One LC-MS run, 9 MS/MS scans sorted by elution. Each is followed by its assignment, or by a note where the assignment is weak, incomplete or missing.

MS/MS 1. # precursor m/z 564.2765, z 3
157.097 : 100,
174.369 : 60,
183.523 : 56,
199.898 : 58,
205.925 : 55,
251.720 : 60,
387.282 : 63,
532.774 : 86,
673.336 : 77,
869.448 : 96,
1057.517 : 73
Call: SPPASGHSTPVGPTQDR
Match probability: 60%
Also possible: other (prob. 40%)
Assignments: 157.097 -> a2, 673.336 -> y6, 869.448 -> y8, 1057.517 -> y10

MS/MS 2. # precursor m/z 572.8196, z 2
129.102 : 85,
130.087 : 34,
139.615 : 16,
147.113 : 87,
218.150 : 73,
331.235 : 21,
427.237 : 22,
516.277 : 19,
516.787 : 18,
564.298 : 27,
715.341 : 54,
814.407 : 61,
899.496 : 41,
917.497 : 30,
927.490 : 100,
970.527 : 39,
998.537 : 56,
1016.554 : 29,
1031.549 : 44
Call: INESRDVLAK
Match probability: 99%
Precursor error: -0.1 ppm | Order not shown by the fragments: E3-D6
Assignments: 129.102 -> y1-H2O, 130.087 -> y1-NH3, 147.113 -> y1, 218.150 -> y2, 331.235 -> y3, 516.277 -> y9²⁺, 715.341 -> b6, 814.407 -> b7, 899.496 -> y8-H2O, 917.497 -> y8, 927.490 -> b8, 970.527 -> a9, 998.537 -> b9, 1031.549 -> y9

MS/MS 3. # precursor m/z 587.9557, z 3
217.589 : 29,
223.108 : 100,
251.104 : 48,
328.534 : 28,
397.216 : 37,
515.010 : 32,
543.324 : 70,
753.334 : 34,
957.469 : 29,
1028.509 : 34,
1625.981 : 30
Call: SYLGGGAGAAGGGGADPGNKK
Match probability: 60%
Also possible: other (prob. 40%)
Assignments: 223.108 -> a2, 251.104 -> b2, 397.216 -> int(PGNK), 543.324 -> y5, 957.469 -> y11, 1028.509 -> y12

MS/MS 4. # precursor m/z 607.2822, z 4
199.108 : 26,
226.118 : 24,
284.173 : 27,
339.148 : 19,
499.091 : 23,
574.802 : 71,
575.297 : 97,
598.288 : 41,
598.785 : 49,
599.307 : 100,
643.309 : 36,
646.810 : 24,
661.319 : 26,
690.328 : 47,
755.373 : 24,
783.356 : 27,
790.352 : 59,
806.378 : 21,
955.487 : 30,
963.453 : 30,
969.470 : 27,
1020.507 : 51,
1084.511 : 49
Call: KSDTTAGEAGESSELHQVDAEHK
Match probability: 90%
Precursor error: +0.1 ppm | Order not shown by the fragments: K1-G7, G10-E11, S13-L15, H16-E21, H22-K23
Assignments: 199.108 -> b2-NH3, 284.173 -> y2, 643.309 -> b7-H2O, 646.810 -> y11²⁺, 661.319 -> b7, 690.328 -> y12²⁺, 783.356 -> y14²⁺, 790.352 -> b8, 963.453 -> y8

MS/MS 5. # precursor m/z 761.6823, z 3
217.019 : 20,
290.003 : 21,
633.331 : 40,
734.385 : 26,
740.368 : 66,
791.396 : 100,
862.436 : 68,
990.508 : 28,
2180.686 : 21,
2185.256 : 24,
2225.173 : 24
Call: GETSATQEETSTAQAGTSTAQAR
Match probability: 90%
Precursor error: -0.3 ppm | Order not shown by the fragments: G1-E8, E9-A13, S18-R23
Assignments: 633.331 -> y6, 734.385 -> y7, 740.368 -> y15²⁺, 791.396 -> y8, 862.436 -> y9, 990.508 -> y10

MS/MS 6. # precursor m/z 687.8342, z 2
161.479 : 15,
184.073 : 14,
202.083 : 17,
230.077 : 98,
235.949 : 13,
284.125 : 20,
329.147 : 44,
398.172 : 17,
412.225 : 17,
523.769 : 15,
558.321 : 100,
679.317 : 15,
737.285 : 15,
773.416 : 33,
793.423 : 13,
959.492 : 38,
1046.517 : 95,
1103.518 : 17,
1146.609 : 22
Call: NDVSWSQPGEKK
Match probability: 90%
Precursor error: -2.7 ppm | Order not shown by the fragments: N1-D2, S6-Q7, P8-K12
Assignments: 202.083 -> a2, 230.077 -> b2, 284.125 -> int(PGE), 329.147 -> b3, 398.172 -> b4-H2O, 523.769 -> y9²⁺, 558.321 -> y5, 679.317 -> prec-NH3²⁺, 773.416 -> y7, 959.492 -> y8, 1046.517 -> y9

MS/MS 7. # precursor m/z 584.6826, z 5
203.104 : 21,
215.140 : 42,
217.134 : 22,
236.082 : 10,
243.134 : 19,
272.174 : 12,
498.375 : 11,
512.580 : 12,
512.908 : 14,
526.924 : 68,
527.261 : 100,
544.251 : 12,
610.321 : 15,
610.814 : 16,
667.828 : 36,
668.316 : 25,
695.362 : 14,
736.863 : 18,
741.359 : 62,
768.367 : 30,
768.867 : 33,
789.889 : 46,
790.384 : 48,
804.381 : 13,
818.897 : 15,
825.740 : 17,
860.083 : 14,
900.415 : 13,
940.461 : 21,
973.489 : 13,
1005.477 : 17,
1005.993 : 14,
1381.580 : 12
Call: LETTEAQHPIYTPLTHHGEM(ox)TGHFR
Match probability: 90%
Precursor error: -0.1 ppm | Order not shown by the fragments: L1-E2, E5-H8, P9-I10, L14-R25
Assignments: 215.140 -> a2, 243.134 -> b2, 512.580 -> y13³⁺, 741.359 -> b13²⁺, 768.367 -> y13²⁺, 768.867 -> y13²⁺ isotope, 818.897 -> y14²⁺, 825.740 -> y21³⁺, 900.415 -> y15²⁺, 973.489 -> y17-CH4SO²⁺, 1005.477 -> y17²⁺

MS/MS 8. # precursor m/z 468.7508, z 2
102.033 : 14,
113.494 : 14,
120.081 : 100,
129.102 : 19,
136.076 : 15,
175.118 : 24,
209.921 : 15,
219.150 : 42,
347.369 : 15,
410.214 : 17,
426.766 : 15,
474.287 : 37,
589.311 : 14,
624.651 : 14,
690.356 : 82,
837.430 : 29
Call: VFTDWLR
Match probability: 99%
Precursor error: +0.6 ppm | Order not shown by the fragments: W5-L6
Assignments: 120.081 -> imm(F), 175.118 -> y1, 219.150 -> a2, 410.214 -> y6-H2O²⁺, 474.287 -> y3, 589.311 -> y4, 690.356 -> y5, 837.430 -> y6

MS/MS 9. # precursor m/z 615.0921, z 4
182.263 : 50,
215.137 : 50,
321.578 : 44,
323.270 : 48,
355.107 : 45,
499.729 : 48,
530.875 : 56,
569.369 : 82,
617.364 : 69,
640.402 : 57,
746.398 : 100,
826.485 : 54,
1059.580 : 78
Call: KVVLEAADETTLKELAETLQQK
Match probability: 60%
Also possible: other (prob. 40%)
Assignments: 569.369 -> b5, 617.364 -> y5, 640.402 -> b6, 746.398 -> y6, 1059.580 -> y9

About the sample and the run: The material is from Mus musculus. Enzyme used for proteolysis: trypsin. Fragmentation was carried out by HCD, with Orbitrap Exploris 480 as the instrument.